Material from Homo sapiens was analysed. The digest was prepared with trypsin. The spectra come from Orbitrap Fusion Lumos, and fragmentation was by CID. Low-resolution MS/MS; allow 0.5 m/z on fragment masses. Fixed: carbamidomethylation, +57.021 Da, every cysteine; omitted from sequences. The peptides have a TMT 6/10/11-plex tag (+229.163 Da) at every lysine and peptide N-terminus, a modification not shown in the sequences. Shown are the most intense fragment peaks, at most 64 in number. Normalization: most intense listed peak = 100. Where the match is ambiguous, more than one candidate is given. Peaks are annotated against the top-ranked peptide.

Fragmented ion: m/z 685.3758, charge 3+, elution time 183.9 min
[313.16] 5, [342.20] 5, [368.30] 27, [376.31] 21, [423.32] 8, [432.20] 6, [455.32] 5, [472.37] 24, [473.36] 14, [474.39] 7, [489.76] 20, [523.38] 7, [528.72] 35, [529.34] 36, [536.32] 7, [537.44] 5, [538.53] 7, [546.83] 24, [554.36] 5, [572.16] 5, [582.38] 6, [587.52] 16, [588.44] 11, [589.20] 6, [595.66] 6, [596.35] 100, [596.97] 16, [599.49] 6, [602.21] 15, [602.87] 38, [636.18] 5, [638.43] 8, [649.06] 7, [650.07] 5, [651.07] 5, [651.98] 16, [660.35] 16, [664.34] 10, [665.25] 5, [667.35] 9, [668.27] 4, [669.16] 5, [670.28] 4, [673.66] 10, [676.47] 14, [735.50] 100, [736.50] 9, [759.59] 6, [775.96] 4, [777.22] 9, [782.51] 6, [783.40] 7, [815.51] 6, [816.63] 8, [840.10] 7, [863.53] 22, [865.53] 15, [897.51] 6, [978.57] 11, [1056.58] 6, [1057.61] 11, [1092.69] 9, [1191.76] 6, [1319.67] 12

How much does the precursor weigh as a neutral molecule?
A neutral mass of 2053.106 Da follows from (m/z − 1.00728) × 3.

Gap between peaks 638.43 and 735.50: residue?
The gap equals 97.07 and corresponds to proline (P), which has a residue mass of 97.05.

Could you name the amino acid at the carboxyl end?
Lysine, i.e. K.

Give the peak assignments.
y4²⁺ (368.30); y1 (376.31); b6²⁺ (489.76); y2 (523.38); b7²⁺ (546.83); b8-H2O²⁺ (587.52); b8²⁺ (596.35); y3 (638.43); y9²⁺ (651.98); b9²⁺ (660.35); y4 (735.50); y4 iso1 (736.50); y5 (863.53); b5 (865.53); b6 (978.57); b7 (1092.69); b8 (1191.76); b9 (1319.67)

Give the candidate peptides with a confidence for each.
QFCSLLNVQPDFK - 0.99

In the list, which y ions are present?
y1, y2, y3, y4, y5 and y9.